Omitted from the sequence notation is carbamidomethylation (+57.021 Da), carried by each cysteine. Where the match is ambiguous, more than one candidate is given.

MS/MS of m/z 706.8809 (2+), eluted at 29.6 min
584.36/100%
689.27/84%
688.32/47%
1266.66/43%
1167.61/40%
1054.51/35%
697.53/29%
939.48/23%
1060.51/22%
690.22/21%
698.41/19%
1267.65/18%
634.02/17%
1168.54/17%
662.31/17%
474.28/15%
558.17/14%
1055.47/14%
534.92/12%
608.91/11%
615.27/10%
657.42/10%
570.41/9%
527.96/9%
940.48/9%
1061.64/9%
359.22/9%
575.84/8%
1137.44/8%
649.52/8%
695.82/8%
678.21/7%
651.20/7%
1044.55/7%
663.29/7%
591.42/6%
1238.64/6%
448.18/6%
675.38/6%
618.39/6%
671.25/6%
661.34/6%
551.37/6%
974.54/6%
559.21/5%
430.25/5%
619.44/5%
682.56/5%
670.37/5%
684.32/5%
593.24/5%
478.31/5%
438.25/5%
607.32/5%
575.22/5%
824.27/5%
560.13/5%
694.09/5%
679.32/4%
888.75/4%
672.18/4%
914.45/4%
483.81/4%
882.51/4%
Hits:
1) VPRPPYNDDLVK - 99%
Monoisotopic mass: 1411.7460 Da
Precursor mass error: +0.9 ppm
Matched intensity: 47%
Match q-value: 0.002
Protein match: Proton pump-interactor 1 (CHLRE_03g194350v5, A0A2K3DYI3)
Measured neutral mass: 1411.747 Da
Residues the ladder does not order: P4-D8
Fragment ions: 359.22: y3 +LVK | 474.28: y4 +D | 1060.51: y9 | 608.91: y10++ +R | 657.42: y11++ +P | 939.48: b8 | 1054.51: b9 +D | 527.96: b9++ | 1167.61: b10 +L | 584.36: b10++ | 1266.66: b11 +V | 634.02: b11++ | 1238.64: a11 | 940.48: b8 iso1 | 1055.47: b9 iso1 | 1061.64: y9 iso1 | 1168.54: b10 iso1 | 1267.65: b11 iso1

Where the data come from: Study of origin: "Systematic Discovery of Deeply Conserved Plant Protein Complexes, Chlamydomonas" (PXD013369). The specimen is from Chlamydomonas reinhardtii. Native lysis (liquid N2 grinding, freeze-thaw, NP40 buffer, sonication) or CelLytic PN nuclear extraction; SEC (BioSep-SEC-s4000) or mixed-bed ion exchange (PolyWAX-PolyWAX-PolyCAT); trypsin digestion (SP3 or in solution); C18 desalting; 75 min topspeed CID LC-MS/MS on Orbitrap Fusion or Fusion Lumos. Conditions of this sample: run type: fraction series; material: whole cells; fraction: 50. enzyme=trypsin. Dissociation method: CID. The fragment scans are low resolution (about ±0.5 m/z).